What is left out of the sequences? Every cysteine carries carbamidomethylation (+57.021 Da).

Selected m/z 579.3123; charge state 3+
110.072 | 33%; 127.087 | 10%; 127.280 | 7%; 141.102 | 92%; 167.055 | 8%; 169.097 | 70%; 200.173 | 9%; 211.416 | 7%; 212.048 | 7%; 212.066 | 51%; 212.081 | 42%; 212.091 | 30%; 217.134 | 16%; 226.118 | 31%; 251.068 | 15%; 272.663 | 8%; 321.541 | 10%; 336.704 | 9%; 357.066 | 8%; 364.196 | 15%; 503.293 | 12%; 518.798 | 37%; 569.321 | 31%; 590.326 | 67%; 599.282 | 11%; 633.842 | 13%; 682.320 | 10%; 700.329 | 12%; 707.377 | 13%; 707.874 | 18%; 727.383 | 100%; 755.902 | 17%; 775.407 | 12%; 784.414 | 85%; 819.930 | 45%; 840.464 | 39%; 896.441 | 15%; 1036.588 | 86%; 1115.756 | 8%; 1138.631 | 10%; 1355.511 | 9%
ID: PAGPFETPVLHSLQSR
Reliability: confident
PTMs: none; Formula: C78H122N22O23; Matched intensity: 75%; Bonds covered: 11 of 15; Source protein: Transcription factor GATA-6 (GATA6, Q92908); Protein positions: 350-365; Taxon: Homo sapiens; Order taken from the database: P8-V9, L13-R16
Fragment matches: y6 = 727.383, a2 = 141.102, y9 = 1036.588, y14^2+ = 784.414, b2 = 169.097, y5 = 590.326, y15^2+ = 819.930, y7 = 840.464, y9^2+ = 518.798, imm(H) = 110.072, b3 = 226.118, y10^2+ = 569.321, y12^2+ M+1 = 707.874, y13^2+ = 755.902, y6^2+ = 364.196, y12^2+ = 707.377, y11^2+ = 633.842, y4 = 503.293, y14-H2O^2+ = 775.407, b7 = 700.329, b6 = 599.282, b7-H2O = 682.320

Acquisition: The sample is from Homo sapiens. Sample conditions: strain: U2OS; material: cells; method: Q Exactive HF; fraction: F0. Fragmentation: HCD.